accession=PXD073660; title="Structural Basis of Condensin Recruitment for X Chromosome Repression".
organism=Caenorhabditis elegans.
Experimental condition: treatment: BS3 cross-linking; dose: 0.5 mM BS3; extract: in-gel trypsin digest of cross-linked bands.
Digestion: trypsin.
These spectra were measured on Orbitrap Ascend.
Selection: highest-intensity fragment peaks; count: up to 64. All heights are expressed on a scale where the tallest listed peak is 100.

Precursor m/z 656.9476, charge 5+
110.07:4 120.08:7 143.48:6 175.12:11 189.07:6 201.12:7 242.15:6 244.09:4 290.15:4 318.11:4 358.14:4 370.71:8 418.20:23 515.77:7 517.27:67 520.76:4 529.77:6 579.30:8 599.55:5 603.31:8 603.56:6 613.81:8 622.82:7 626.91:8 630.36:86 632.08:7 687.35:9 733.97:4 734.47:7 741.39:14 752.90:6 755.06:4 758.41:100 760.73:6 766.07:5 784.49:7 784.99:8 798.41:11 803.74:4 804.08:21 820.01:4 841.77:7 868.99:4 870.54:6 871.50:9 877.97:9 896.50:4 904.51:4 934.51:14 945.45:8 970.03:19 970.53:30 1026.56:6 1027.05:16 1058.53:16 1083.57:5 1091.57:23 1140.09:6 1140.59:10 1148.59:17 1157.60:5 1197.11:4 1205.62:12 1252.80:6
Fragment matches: y1 = 175.12 | y2 = 290.15 | y3 = 418.20 | y4 = 517.27 | y5 = 630.36 | y6 = 758.41 | y7 = 871.50 | b2 = 189.07 | b3 = 318.11 | b9 = 945.45 | b10 = 1058.53 | b10 2+ = 529.77 | b11 = 1157.60 | b11 2+ = 579.30 | b12 2+ = 622.82 | b14 2+ = 752.90 | b16 2+ = 877.97 | b17 2+ = 934.51 | b18 2+ = 970.03 | b19 2+ = 1027.05 | b20 2+ = 1091.57 | b21 2+ = 1148.59 | b21 3+ = 766.07 | b22 2+ = 1205.62 | b22 3+ = 804.08 | b23 3+ = 841.77 | y6-NH3 = 741.39 | y6-H2O 2+ = 370.71 | b10-H2O 2+ = 520.76 | b12-H2O 2+ = 613.81 | b13-H2O 2+ = 687.35 | b22-NH3 2+ = 1197.11 | int TV = 201.12 | int LQ = 242.15 | int NE = 244.09 | int NEN = 358.14 | immonium H = 110.07 | immonium F = 120.08 | b18 2+ isotope = 970.53
Possible identities:
  MGETVRPSSIVSFLLHIANENNLQIVQDR, 99%
Mods: none | Formula: C142H234N42O45S | Intensity explained: 80% | Protein match: Condensin complex subunit dpy-26 (dpy-26, G5EGE9) | Protein positions: 1143-1171 | Species: Caenorhabditis elegans